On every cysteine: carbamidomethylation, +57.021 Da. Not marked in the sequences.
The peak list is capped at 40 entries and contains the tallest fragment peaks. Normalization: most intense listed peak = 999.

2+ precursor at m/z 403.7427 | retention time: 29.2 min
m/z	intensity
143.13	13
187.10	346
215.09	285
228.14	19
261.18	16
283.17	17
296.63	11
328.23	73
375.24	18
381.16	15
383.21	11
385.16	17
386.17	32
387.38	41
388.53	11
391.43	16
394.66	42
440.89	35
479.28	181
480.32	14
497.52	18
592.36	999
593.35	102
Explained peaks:
y3 +GGK 261.18
y5 +AF 479.28
y6 +I 592.36
b2 +TL 215.09
b3 +I 328.23
a2 187.10
p-H2O^2 394.66
y5 M+1 480.32
y6 M+1 593.35
Top candidate: TLIAFGGK
Estimated probability: 90%
Mods: none | Residues whose order the peaks leave open: T1-L2, A4-F5, G6-K8

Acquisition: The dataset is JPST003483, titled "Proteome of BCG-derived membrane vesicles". Organism of origin: Mycobacterium tuberculosis variant bovis BCG. Recorded for this sample: strain: BCG; material: membrane vesicles; extract: SDS-PAGE in-gel tryptic digest. Cleavage enzyme: trypsin. Instrument | LTQ Orbitrap Velos Pro. Low-resolution MS/MS; allow 0.5 m/z on fragment masses.